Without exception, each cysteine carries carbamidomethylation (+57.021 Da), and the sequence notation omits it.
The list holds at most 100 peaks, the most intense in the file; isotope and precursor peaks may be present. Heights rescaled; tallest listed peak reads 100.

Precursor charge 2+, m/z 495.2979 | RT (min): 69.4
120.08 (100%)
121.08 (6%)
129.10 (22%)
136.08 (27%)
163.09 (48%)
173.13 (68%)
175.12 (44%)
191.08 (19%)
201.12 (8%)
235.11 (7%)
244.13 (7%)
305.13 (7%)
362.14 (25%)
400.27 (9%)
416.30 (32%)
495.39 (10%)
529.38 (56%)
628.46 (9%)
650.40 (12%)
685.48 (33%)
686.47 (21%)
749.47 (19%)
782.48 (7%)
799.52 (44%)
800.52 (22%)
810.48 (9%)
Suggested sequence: [+43.0058]-FNGVILKR, high
Calculated mass: 988.5818 Da
Cleavages seen: 6 of 7
Observed mass: 988.581 Da
Order not fixed by the main ion series: L6-K7
Annotation: 120.08 is Imm-F; 121.08 is Imm-F iso1; 163.09 is a(1); 175.12 is y(1); 191.08 is b(1); 305.13 is b(2); 362.14 is b(3); 400.27 is y(7) 2+; 416.30 is y(3); 529.38 is y(4); 628.46 is y(5); 685.48 is y(6); 782.48 is y(7)-NH3; 799.52 is y(7); 800.52 is y(7) iso1

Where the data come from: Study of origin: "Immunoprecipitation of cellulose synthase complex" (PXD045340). The sample was taken from Arabidopsis thaliana. The sample: material: seedlings; genotype: expressing LTi6b-GFP; treatment: control bait LTi6b-GFP; time: 10 days old; extract: GFP-Trap immunoprecipitation, on-bead trypsin digest. Proteins were proteolysed with trypsin. Spectra were recorded on Q Exactive using HCD fragmentation.